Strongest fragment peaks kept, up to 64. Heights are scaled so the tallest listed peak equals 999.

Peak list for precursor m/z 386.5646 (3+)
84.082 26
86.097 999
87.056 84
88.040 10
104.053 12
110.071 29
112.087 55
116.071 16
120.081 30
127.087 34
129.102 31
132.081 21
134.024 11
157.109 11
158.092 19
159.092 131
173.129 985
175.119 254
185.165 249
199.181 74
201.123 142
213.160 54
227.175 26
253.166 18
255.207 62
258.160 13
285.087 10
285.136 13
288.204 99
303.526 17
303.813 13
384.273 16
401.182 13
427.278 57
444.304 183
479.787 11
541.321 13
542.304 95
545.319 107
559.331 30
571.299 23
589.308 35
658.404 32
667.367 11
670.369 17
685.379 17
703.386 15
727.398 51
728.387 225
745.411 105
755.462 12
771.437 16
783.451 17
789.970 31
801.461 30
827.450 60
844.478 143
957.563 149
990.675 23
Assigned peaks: 175.119 [y1 +R], 444.304 [y3 +LR], 559.331 [y4 +D], 745.411 [y5 +W], 844.478 [y6 +V], 957.563 [y7 +I], 201.123 [b2 +SL], 157.109 [y1-H2O], 158.092 [y1-NH3], 427.278 [y3-NH3], 541.321 [y4-H2O], 542.304 [y4-NH3], 727.398 [y5-H2O], 728.387 [y5-NH3], 173.129 [a2], 185.165 [internal-IV-CO], 199.181 [internal-LI-CO], 213.160 [internal-IV], 227.175 [internal-LI], 401.182 [internal-VWD], 571.299 [internal-WDLR], 86.097 [L/I immonium], 88.040 [D immonium], 112.087 [R-NH3 immonium], 159.092 [W immonium]
Peptide matches:
1. SLIVWDLRR (0.99)
Molecular formula: C53H88N16O13
Mass error: +0.3 ppm
Share of listed intensity explained: 81%
Backbone bonds with an ion: 6 of 8
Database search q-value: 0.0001
Order not fixed by the main ion series: S1-L2, L7-R8

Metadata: Derived from Schistosoma mansoni. Sample conditions: material: esophageal fragment; time: adult, 45 days after mouse infection. Protease: trypsin.